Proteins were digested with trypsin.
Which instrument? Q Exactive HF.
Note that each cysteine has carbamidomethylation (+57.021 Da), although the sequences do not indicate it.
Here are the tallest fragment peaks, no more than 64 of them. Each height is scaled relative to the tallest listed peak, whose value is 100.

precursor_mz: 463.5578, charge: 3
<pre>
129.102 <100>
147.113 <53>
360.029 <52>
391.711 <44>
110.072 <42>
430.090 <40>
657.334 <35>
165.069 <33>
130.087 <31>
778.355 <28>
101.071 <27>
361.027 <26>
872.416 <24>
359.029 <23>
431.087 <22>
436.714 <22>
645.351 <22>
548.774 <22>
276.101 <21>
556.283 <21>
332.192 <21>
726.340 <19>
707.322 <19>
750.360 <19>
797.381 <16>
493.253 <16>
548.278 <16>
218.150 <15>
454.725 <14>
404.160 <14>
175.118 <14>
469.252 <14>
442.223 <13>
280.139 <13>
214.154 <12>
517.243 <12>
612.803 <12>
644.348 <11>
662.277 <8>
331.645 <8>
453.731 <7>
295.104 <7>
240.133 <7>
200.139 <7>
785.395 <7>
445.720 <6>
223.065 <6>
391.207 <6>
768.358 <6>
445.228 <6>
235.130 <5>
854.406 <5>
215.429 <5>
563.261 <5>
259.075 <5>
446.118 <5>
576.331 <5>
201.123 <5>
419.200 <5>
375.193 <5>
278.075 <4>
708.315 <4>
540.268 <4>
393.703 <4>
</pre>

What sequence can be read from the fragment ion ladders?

From precursor m/z 463.5578 and charge 3+, the neutral mass comes to 1387.652 Da.

Starting from water plus a proton (19.018), the y series reads from the C-terminus:
y1 147.113: +128.095 = K
y3 332.192: +185.079 = a mass that would fit A + N, or G + Q
y4 469.252: +137.060 = H
y5 556.283: +87.031 = S
y6 657.334: +101.051 = T
y7 785.395: +128.061 = Q
y8 872.416: +87.021 = S
The gap from the last y ion to the whole peptide (MH+) is 516.24, which corresponds to a gap that this step does not resolve

With a proton (1.007) as the starting point, the b ladder from the N-terminus reads:
b2 276.101: +275.094 = a mass that would fit M(+15.99) + Q
b3 404.160: +128.059 = Q
b4 517.243: +113.083 = L/I

That gives <275.094>QLSQTSH<185.079>K; these steps do not settle the rest. Leu and Ile weigh the same, so both are written L.

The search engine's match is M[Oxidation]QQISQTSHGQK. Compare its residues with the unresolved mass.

- M[Oxidation]Q: calculated 275.094, observed 275.094
- GQ: calculated 185.080, observed 185.079
Total: 1387.651 Da calculated, 1387.652 Da from the precursor.

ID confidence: near certain
Peaks accounted for:
101.071  immonium Q
110.072  immonium H
129.102  y1-H2O+
130.087  y1-NH3+
147.113  y1+
235.130  y4++
259.075  b2-NH3+
276.101  b2+
332.192  y3+
404.160  b3+
436.714  y8++
442.223  p-CH4SO+++
469.252  y4+
493.253  y9++
517.243  b4+
548.278  y10-H2O++
548.774  y10-NH3++
556.283  y5+
612.803  y11-NH3++
657.334  y6+
768.358  y7-NH3+
785.395  y7+
854.406  y8-H2O+
872.416  y8+